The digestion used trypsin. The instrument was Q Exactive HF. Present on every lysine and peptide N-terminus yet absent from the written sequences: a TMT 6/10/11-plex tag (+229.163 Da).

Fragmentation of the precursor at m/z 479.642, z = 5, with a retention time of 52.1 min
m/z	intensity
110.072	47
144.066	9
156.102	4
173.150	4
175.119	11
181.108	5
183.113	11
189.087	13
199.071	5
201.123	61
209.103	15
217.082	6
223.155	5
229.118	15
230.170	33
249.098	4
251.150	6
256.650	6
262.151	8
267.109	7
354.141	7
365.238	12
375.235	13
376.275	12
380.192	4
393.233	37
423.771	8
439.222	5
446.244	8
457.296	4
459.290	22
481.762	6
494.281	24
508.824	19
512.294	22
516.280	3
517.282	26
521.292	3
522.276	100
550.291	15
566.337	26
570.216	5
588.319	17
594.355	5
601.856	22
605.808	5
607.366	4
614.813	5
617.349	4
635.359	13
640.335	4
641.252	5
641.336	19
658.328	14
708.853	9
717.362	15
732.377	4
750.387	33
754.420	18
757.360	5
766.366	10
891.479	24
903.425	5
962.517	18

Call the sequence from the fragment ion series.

A precursor at m/z 479.642 with charge 5+ means a neutral mass of 2393.174 Da.

The y ladder begins at 19.018 (water plus a proton) and is read from the C-terminus:
y1 175.119: +156.101 = R
y2 262.151: +87.032 = S
y3 375.235: +113.084 = L/I
y4 512.294: +137.059 = H
y5 641.336: +129.042 = E
y6 754.420: +113.084 = L/I
y7 891.479: +137.059 = H
y8 962.517: +71.038 = A
Mass difference, last y ion to MH+: 1431.66 = a gap, not read here

b series (read from the N-terminus; start 1.007, a proton):
b1 393.233: +392.226 = Y with the terminal +229.16
b2 522.276: +129.043 = E
b3 635.359: +113.083 = L/I
b4 750.387: +115.028 = D

The complement of y 962.517 lies 682.28 from b 750.387: a gap, not read here

Reading, N- to C-terminus: YELD{682.28}AHLEHLSR (unresolved stretches are given as masses). I and L are not distinguished.

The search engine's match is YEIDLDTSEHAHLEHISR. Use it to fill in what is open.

682.28 Da is LDTSEH, whose residues add up to 682.292.
Whole peptide: calculated 2393.181 Da, measured 2393.174.

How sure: high, 99%
Fragment ions:
  110.072 immonium H
  175.119 y1
  181.108 internal HA-CO
  183.113 internal IS-H2O
  189.087 internal TS
  199.071 internal DT-H2O
  201.123 internal IS
  209.103 internal HA
  217.082 internal DT
  223.155 internal HL-CO
  229.118 internal ID
  230.170 whole tag
  249.098 internal EH-H2O
  251.150 internal HL
  256.650 y4(2+)
  262.151 y2
  267.109 internal EH
  354.141 internal SEH
  365.238 a1
  375.235 y3
  380.192 internal HLE
  393.233 b1
  439.222 y11(3+)
  446.244 y7(2+)
  481.762 y8(2+)
  494.281 a2
  512.294 y4
  522.276 b2
  550.291 y9(2+)
  605.808 y10-H2O(2+)
  607.366 a3
  614.813 y10(2+)
  617.349 b3-H2O
  635.359 b3
  641.336 y5
  658.328 y11(2+)
  708.853 y12(2+)
  732.377 b4-H2O
  750.387 b4
  754.420 y6
  757.360 y13-H2O(2+)
  766.366 y13(2+)
  891.479 y7
  962.517 y8